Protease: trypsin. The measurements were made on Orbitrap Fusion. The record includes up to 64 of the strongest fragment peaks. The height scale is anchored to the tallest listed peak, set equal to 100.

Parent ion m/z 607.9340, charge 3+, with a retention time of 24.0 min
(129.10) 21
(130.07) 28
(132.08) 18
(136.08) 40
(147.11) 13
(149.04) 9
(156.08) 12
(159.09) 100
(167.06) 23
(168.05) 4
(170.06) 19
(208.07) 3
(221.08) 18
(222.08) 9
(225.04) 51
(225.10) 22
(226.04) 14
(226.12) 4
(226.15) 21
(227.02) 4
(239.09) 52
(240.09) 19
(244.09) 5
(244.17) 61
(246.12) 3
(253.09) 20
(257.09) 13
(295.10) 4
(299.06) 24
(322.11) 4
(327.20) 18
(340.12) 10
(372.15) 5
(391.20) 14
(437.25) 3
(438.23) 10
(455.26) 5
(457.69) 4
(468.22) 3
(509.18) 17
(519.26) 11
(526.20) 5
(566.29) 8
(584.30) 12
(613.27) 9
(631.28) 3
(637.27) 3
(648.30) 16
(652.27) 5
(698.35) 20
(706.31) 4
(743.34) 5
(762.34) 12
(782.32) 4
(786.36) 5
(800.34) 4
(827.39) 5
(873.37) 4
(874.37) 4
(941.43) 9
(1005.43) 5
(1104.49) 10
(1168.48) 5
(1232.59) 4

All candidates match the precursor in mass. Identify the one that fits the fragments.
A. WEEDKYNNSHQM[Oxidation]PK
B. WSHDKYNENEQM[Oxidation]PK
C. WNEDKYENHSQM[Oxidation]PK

Option B.

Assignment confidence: 99%
Peak annotations: 147.11 y1 | 244.17 y2 | 391.20 y3 | 519.26 y4 | 648.30 y5 | 762.34 y6 | 1005.43 y8 | 1168.48 y9 | 706.31 y11^2 | 526.20 b4 | 652.27 b10^2 | 129.10 y1-H2O | 226.15 y2-H2O | 327.20 y3-CH4SO | 455.26 y4-CH4SO | 584.30 y5-CH4SO | 631.28 y5-NH3 | 698.35 y6-CH4SO | 827.39 y7-CH4SO | 873.37 y7-H2O | 874.37 y7-NH3 | 941.43 y8-CH4SO | 1104.49 y9-CH4SO | 1232.59 y10-CH4SO | 637.27 b5-NH3 | 800.34 b6-NH3 | 457.69 b7-NH3^2 | 246.12 a2 | 322.11 int(SHD-H2O) | 340.12 int(SHD) | 372.15 int(NEQ) | 468.22 int(SHDK) | 136.08 Imm-Y | 159.09 Imm-W